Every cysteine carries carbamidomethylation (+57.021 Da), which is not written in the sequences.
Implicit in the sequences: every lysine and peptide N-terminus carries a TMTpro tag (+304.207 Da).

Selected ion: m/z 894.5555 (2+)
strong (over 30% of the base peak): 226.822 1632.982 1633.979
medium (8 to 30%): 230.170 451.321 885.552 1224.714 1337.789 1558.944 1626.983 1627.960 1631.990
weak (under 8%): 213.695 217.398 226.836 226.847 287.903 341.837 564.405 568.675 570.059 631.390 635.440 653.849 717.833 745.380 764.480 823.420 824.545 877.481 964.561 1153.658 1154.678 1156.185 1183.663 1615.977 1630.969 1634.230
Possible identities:
1. SKAEQ(deam)ALK	secure
Modified residues: deamidation on Q5
Intensity explained: 19%
Cleavages seen: 5 of 7
Peak identities: 451.321 y1, 564.405 y2, 635.440 y3, 764.480 y4, 824.545 b2, 885.552 precursor-H2O 2+, 964.561 y6, 1153.658 b5, 1224.714 b6, 1337.789 b7

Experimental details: Cleaved with trypsin. Analysis was carried out on Orbitrap Fusion Lumos.